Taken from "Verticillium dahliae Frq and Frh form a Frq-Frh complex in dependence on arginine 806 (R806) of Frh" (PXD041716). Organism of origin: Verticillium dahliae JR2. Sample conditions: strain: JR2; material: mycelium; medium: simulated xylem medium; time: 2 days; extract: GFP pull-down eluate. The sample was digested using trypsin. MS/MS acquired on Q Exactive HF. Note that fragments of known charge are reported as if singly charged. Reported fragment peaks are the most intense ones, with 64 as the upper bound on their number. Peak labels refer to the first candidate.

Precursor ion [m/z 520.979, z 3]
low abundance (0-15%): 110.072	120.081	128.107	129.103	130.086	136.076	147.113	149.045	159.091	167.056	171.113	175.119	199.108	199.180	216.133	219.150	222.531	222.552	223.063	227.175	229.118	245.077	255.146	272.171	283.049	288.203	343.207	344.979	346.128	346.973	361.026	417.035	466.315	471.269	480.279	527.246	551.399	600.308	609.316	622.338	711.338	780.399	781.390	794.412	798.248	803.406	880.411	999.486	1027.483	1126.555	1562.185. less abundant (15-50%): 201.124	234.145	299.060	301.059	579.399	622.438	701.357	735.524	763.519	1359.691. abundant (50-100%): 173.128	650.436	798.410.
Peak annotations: y(1) +R at 175.119, y(2) +P at 272.171, y(3) +A at 343.207, y(4) +Q at 471.269, y(5) +E at 600.308, y(6) +T at 701.357, y(7) +P at 798.410, b(4) at 466.315, b(5) +I at 579.399, b(6) +A at 650.436, b(7) +I at 763.519, y(2)-17 at 255.146, y(7)-18 at 780.399, y(7)-17 at 781.390, a(5) at 551.399, a(6) at 622.438, a(7) at 735.524, internal PT-28 at 171.113, internal PT at 199.108, internal LI-28 at 199.180, internal LI at 227.175, internal PTEQA at 527.246
Candidate: RVPLIAIPTEQAPR
Confidence: confident
Also possible: -
Modified residues: none
Molecular formula: C70H121N21O19
Bond coverage: 10 of 13
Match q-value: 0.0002
Neutral mass: 1559.915 Da
Residues the ladder does not order: R1-L4